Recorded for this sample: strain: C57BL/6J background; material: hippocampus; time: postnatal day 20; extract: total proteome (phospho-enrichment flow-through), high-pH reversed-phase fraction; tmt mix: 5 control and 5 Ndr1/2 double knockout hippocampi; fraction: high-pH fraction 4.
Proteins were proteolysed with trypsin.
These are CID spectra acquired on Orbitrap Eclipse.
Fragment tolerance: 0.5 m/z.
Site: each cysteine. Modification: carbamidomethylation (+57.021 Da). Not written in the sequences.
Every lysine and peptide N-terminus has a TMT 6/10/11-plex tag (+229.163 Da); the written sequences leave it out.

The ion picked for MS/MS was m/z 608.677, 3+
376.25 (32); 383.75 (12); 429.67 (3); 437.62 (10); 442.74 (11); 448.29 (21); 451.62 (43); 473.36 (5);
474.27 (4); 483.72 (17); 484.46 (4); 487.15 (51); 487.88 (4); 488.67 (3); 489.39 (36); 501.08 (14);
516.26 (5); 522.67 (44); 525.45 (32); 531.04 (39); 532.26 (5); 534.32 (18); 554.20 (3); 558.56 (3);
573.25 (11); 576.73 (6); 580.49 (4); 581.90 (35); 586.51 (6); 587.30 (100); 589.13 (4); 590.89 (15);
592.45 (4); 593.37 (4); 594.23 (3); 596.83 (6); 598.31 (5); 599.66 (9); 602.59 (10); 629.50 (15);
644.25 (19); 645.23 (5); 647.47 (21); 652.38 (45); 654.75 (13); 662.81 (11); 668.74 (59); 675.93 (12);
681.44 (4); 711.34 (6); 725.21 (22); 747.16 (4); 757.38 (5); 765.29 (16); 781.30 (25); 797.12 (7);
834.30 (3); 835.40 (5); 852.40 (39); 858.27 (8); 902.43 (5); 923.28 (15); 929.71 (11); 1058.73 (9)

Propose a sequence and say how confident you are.
NTALHEATLLGLEGR (near certain)

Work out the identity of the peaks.
y5 at 531.04, y6 at 644.25, y7 at 757.38, y8 at 858.27, y8(2+) at 429.67, y11(2+) at 598.31, y12(2+) at 654.75, b3 at 516.26, b5(2+) at 383.75, b6(2+) at 448.29, b7(2+) at 483.72, b8(2+) at 534.32, b9(2+) at 590.89, b10(2+) at 647.47, b11(2+) at 675.93, b13(2+) at 797.12, b9-H2O(2+) at 581.90, prec-H2O(3+) at 602.59, y6 iso1 at 645.23

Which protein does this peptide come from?
Double zinc ribbon and ankyrin repeat-containing protein 1 (Dzank1, Q8C008), residues 702 to 716.

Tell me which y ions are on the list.
y5, y6, y7, y8, y11 and y12.

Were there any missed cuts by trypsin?
Missed cleavages: none.